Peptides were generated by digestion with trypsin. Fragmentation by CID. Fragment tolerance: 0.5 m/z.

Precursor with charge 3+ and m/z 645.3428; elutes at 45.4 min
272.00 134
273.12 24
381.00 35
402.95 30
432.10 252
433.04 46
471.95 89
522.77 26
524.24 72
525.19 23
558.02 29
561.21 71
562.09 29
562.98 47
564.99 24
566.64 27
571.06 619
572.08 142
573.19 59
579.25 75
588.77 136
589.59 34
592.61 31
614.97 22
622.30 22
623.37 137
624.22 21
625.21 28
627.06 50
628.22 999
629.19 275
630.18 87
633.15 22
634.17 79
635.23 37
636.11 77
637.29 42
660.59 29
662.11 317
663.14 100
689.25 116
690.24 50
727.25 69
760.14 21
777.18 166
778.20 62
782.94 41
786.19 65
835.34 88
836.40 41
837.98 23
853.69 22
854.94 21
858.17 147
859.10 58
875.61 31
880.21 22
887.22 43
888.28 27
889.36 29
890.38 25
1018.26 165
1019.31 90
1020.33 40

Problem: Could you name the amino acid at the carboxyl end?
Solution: Lysine, symbol K.

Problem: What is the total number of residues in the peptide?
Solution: 17 amino acid residues.

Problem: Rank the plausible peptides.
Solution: RYAGLKPEELPTCESLK [0.99]

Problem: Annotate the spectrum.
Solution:
m/z 522.77: b9++
m/z 561.21: b5
m/z 623.37: y11++
m/z 628.22: b11++
m/z 662.11: y6-H2O
m/z 689.25: b6
m/z 690.24: b6 M+1
m/z 777.18: y7
m/z 778.20: y7 M+1
m/z 889.36: y16++

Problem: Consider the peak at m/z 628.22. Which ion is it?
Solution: You are looking at b11++ at m/z 628.22, which corresponds to the first 11 residues (RYAGLKPEELP), charge 2+.

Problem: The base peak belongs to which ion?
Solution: The peak at m/z 628.22 comes from b11++, that is, the first 11 residues (RYAGLKPEELP), charge 2+.